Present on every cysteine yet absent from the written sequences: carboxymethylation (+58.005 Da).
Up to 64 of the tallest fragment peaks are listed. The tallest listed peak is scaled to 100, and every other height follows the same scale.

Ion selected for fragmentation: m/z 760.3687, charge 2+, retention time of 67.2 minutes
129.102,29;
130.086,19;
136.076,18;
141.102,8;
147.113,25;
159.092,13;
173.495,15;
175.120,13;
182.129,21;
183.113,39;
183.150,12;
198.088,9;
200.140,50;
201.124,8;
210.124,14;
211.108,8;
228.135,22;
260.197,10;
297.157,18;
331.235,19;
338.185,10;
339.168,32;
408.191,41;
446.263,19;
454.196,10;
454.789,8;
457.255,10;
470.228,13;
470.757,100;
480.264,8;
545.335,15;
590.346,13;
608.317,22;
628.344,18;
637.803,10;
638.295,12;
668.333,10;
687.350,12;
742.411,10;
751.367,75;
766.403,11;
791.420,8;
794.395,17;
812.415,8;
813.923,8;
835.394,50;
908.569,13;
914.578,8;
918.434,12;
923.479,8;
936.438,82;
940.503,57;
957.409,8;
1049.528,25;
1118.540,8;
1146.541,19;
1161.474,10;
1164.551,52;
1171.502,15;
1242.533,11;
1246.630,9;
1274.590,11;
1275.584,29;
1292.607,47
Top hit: QVQS[Formyl]LTCEVDALK (confidence 90%)
Calculated mass: 1518.7236 Da
Precursor mass error: -0.5 ppm
Share of listed intensity explained: 56%
Cleavages seen: 10 of 12
Residues the ladder does not order: Q1-V2, C7-E8
Ions assigned: 129.10 [y1-18]; 130.09 [y1-17]; 147.11 [y1]; 200.14 [a2]; 210.12 [b2-18]; 211.11 [b2-17]; 228.14 [b2]; 260.20 [y2]; 331.24 [y3]; 338.19 [b3-18]; 339.17 [b3-17]; 446.26 [y4]; 454.20 [b4-17]; 545.34 [y5]; 637.80 [y11-18^2]; 638.30 [y11-17^2]; 668.33 [b6-17]; 751.37 [parent-18^2]; 835.39 [y7]; 918.43 [y8-18]; 936.44 [y8]; 957.41 [b8-18]; 1049.53 [y9]; 1146.54 [y10-18]; 1164.55 [y10]; 1171.50 [b10-18]; 1242.53 [b11-18]; 1274.59 [y11-18]; 1275.58 [y11-17]; 1292.61 [y11]

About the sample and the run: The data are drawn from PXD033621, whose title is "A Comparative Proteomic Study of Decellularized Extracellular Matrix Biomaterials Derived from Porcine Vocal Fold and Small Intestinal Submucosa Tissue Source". Species of origin: Sus scrofa. Experimental condition: material: vocal fold; treatment: decellularized. The peptides result from digestion with trypsin. Mass spectrometer: Orbitrap Fusion.